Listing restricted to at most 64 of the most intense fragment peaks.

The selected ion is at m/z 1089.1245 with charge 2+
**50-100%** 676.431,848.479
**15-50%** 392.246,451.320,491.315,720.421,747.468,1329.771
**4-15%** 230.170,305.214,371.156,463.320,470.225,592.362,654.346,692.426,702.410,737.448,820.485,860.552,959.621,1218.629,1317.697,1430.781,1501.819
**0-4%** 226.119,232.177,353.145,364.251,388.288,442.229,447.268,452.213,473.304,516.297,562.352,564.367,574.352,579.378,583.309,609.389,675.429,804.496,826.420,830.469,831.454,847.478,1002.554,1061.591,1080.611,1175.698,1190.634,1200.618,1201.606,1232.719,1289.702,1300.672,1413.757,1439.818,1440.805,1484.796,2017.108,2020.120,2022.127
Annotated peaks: 451.320 (y1), 579.378 (y2), 676.431 (y3), 747.468 (y4), 860.552 (y5), 959.621 (y6), 1175.698 (y8), 1232.719 (y9), 1329.771 (y10), 392.246 (b1), 491.315 (b2), 592.362 (b3), 720.421 (b4), 848.479 (b5), 1002.554 (b7), 1218.629 (b9), 1317.697 (b10), 1430.781 (b11), 1501.819 (b12), 562.352 (y2-NH3), 1439.818 (y11-H2O), 1440.805 (y11-NH3), 473.304 (b2-H2O), 574.352 (b3-H2O), 702.410 (b4-H2O), 830.469 (b5-H2O), 831.454 (b5-NH3), 1200.618 (b9-H2O), 1201.606 (b9-NH3), 1300.672 (b10-NH3), 1413.757 (b11-NH3), 1484.796 (b12-NH3), 364.251 (a1), 463.320 (a2), 564.367 (a3), 692.426 (a4), 820.485 (a5), 1190.634 (a9), 1289.702 (a10), 1080.611 (prec-NH3++), 226.119 (int. QP), 371.156 (int. PGSE), 470.225 (int. PGSEV), 583.309 (int. PGSEVI), 305.214 (intact tag)
Match: [+304.2071]-SVTQQPGSEVIAPQK[+304.2071]
Certainty: secure
Modifications: a TMTpro tag on the N-terminus and a TMTpro tag on K15 | Monoisotopic mass: 2176.2349 Da | Intensity explained: 88% | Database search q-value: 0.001 | From protein: Valine--tRNA ligase (Vars1, Q9Z1Q9) | Position in protein: 215-229 | Taxon: Mus musculus | Neutral mass: 2176.234 Da | Stretches of unproven order: S8-E9

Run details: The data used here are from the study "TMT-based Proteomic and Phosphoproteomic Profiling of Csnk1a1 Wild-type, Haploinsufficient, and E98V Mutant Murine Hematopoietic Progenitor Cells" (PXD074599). The analysed material came from Mus musculus. Experimental condition: material: hematopoietic progenitor cells; extract: total proteome; mixed genotypes: Csnk1a1 wild type, heterozygous floxed, haploinsufficient, E98V mutant; fraction: 28. Digested with trypsin. Fragment spectra were generated by HCD and measured on Orbitrap Exploris 480.